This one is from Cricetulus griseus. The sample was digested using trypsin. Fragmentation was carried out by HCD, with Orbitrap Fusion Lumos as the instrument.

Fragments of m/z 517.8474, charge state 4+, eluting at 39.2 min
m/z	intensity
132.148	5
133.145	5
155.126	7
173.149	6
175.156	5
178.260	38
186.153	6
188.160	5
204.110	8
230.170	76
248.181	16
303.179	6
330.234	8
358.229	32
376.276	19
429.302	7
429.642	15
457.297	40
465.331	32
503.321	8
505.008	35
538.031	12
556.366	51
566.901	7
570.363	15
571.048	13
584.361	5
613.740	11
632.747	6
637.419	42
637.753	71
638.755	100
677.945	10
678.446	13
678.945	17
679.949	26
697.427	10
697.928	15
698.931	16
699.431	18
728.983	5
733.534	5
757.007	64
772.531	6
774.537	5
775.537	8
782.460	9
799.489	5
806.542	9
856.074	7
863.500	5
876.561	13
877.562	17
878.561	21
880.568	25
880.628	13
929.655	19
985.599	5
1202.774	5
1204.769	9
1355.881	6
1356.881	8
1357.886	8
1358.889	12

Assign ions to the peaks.
- tag ion, 230.170
- a1, 330.234
- b1, 358.229
- y1, 376.276
- a2, 429.302
- y5^3, 429.642
- b2, 457.297
- y4^2, 465.331
- y7^3, 505.008
- y8^3, 538.031
- b3, 556.366
- b6^2, 570.363
- y9^3, 571.048
- int PEK(tmt), 584.361
- y2, 733.534
- y7^2, 757.007
- b5, 782.460
- y8^2, 806.542
- y9^2, 856.074
- y4, 929.655

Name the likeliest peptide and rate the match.
(tmt)-QVVPEK(tmt)PVK(tmt)K(tmt) - 99%

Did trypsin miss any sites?
Yes: after K9 (1 in all).

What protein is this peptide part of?
Activated RNA polymerase II transcriptional coactivator p15 (Sub1, A0A8C2LFM7), residues 30 to 39.